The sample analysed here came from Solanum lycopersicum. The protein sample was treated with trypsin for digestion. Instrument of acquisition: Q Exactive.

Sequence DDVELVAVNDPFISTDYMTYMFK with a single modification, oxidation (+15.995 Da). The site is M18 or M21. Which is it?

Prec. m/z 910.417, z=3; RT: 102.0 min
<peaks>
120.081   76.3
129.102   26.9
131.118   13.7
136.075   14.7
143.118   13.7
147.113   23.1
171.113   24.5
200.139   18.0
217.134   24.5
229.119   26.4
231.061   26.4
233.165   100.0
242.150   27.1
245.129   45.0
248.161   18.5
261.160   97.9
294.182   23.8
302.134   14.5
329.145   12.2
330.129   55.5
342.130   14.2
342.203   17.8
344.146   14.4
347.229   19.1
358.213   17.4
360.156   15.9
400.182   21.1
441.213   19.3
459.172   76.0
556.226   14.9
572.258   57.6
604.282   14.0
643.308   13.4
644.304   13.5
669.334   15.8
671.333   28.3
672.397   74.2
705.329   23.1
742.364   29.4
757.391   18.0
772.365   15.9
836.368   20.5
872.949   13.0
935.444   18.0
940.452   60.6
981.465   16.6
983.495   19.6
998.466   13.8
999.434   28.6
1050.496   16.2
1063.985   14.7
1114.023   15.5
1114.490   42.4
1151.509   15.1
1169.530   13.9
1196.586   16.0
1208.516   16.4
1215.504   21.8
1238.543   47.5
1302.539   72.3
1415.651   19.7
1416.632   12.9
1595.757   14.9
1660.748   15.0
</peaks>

Looking at y3 at 441.213, y4 at 604.282 and y5 at 705.329, the match is with M21, not with M18. The peptide is DDVELVAVNDPFISTDYMTYM(ox)FK; the site is M21.

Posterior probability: 99%
Annotated peaks:
y1	147.11
y2	294.18
y3	441.21
y4	604.28
y5	705.33
y6	836.37
y7	999.43
y9	1215.50
y10	1302.54
b2	231.06
b3	330.13
b4	459.17
b5	572.26
b7	742.36
y1-H2O	129.10
y6-CH4SO	772.37
y9-CH4SO	1151.51
y10-CH4SO	1238.54
a3	302.13
internal VND	329.15
internal VEL	342.20
internal DVE	344.15
internal PFI	358.21
internal DPF	360.16
internal AVND	400.18
imm(F)	120.08
imm(Y)	136.08